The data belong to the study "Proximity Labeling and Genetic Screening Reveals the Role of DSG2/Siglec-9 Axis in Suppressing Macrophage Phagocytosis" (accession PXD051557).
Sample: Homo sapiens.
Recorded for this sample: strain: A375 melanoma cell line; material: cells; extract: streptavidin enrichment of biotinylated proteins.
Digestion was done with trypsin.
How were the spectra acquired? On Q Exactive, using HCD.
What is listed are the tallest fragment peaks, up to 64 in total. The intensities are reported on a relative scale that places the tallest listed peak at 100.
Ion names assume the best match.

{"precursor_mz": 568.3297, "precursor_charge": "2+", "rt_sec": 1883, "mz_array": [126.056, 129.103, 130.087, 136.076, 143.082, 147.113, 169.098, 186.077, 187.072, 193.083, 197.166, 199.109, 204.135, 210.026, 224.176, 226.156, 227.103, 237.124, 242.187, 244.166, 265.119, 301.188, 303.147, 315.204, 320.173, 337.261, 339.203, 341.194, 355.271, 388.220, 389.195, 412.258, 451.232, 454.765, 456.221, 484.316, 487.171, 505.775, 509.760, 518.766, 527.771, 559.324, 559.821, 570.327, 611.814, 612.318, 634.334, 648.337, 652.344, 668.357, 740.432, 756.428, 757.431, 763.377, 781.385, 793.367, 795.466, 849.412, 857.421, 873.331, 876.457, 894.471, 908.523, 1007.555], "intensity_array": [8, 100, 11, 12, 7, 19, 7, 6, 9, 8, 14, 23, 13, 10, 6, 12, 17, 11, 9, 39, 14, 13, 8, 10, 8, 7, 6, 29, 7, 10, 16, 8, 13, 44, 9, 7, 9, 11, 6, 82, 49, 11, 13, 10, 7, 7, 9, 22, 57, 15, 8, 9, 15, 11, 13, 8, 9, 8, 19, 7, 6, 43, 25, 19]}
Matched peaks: 147.113 y1 +K | 204.135 y2 +G | 341.194 y3 +H | 456.221 y4 +D | 652.344 y6 +PV | 781.385 y7 +E | 894.471 y8 +L | 1007.555 y9 +L | 242.187 b2 +KL | 355.271 b3 +L | 484.316 b4 +E | 795.466 b7 +PVD | 129.103 y1-H2O | 130.087 y1-NH3 | 634.334 y6-H2O | 763.377 y7-H2O | 876.457 y8-H2O | 224.176 b2-H2O | 337.261 b3-H2O | 559.324 p-H2O²⁺ | 559.821 p-NH3²⁺
ID: KLLEPVDHGK
Estimated confidence: 99%
Mods: none
Theoretical neutral mass: 1134.6397 Da
Error: +4.5 ppm
Explained intensity: 38%
Bonds covered: 8 of 9
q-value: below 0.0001
From protein: Probable ATP-dependent RNA helicase DDX46 (DDX46, Q7L014)
Location: 316-325
Residues whose order the peaks leave open: P5-V6